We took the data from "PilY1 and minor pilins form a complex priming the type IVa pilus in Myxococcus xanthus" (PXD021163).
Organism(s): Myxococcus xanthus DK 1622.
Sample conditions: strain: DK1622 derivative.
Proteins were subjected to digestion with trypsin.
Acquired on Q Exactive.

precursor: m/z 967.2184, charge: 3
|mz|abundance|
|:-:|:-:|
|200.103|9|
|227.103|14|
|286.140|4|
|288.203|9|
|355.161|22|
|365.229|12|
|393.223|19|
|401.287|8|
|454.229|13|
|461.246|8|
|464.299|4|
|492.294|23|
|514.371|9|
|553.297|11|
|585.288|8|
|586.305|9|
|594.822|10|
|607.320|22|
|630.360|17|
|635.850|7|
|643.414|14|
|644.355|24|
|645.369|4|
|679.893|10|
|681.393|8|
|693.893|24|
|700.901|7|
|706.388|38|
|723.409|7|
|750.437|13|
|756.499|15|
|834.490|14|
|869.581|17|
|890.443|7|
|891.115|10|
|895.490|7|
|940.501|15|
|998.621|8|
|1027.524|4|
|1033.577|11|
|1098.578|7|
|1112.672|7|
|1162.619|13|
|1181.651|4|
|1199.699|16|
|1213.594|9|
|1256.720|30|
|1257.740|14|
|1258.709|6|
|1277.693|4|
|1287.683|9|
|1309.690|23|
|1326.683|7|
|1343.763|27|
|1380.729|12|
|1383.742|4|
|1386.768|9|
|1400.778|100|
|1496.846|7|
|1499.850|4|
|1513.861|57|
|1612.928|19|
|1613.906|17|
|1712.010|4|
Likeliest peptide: LAAHVDVKPEQVVLGSGSNELIELLIR (prob. 99%)
Molecular formula: C129H219N35O40
Monoisotopic mass: 2898.6179 Da
Protein: Histidinol-phosphate aminotransferase (hisC, Q1D556)
Fragment ions: 227.103 [internal-PE], 288.203 [y2], 355.161 [internal-PEQ], 365.229 [a4], 393.223 [b4], 401.287 [y3], 454.229 [internal-PEQV], 464.299 [a5], 492.294 [b5], 514.371 [y4], 553.297 [internal-PEQVV], 586.305 [b11-NH3++], 594.822 [b11++], 607.320 [b6], 635.850 [b12-NH3++], 643.414 [y5], 644.355 [b12++], 693.893 [b13++], 700.901 [y13++], 706.388 [b7], 750.437 [b14++], 756.499 [y6], 834.490 [b8], 869.581 [y7], 998.621 [y8], 1033.577 [y19++], 1112.672 [y9], 1199.699 [y10], 1256.720 [y11], 1343.763 [y12], 1383.742 [y13-NH3], 1386.768 [b13], 1400.778 [y13], 1496.846 [y14-NH3], 1499.850 [b14], 1513.861 [y14], 1612.928 [y15], 1712.010 [y16]